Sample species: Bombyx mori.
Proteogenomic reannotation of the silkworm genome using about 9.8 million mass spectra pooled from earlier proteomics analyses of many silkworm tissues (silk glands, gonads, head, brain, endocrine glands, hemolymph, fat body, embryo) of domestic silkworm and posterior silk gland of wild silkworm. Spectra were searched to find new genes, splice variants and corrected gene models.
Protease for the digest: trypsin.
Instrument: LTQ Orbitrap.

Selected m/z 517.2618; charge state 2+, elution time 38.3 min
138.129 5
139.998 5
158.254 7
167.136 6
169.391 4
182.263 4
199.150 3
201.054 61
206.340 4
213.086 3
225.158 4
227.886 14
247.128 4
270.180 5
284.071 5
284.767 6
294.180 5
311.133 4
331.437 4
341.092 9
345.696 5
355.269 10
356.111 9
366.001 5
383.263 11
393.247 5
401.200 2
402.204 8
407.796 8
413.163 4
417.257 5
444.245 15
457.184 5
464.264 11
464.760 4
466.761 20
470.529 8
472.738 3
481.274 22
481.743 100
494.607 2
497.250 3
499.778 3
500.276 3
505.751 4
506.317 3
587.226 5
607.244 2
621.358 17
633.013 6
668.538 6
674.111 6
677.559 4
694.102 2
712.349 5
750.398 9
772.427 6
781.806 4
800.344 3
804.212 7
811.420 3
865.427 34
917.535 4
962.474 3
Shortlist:
1. APDQ(+0.98)VEVFK: 99%
Intensity explained: 32% | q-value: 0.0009 | Stretches of unproven order: V5-E6, F8-K9
Peak annotations:
294.18 y2
393.25 y3
413.16 b4
472.74 y8-H2O 2+
481.74 y8 2+
621.36 y5
750.40 y6
865.43 y7
962.47 y8